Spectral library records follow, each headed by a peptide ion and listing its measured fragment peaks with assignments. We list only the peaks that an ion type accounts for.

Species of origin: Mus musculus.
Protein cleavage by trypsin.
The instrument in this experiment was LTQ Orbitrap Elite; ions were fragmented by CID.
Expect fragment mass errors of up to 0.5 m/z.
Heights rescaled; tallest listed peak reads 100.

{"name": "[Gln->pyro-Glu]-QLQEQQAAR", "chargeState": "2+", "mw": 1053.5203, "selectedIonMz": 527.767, "ms2": [[246.2, 40, "y_2"], [317.4, 100, "y_3"], [335.2, 7, "b_3-H2O"], [353.4, 59, "b_3"], [445.4, 49, "y_4"], [446.4, 18, "y_4 M+1"], [482.4, 47, "b_4"], [573.6, 57, "y_5"], [610.4, 21, "b_5"], [702.6, 66, "y_6"], [738.4, 24, "b_6"], [809.5, 14, "b_7"], [880.7, 8, "b_8"]]}
Chance of being right: 0.95

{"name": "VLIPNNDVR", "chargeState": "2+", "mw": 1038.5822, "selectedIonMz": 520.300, "ms2": [[175.2, 6, "y_1"], [213.2, 100, "b_2"], [274.3, 12, "y_2"], [326.4, 30, "b_3"], [503.3, 5, "y_4"], [714.5, 67, "y_6"], [827.6, 4, "y_7"], [922.6, 3, "y_8-H2O"]]}
Chance of being right: 0.95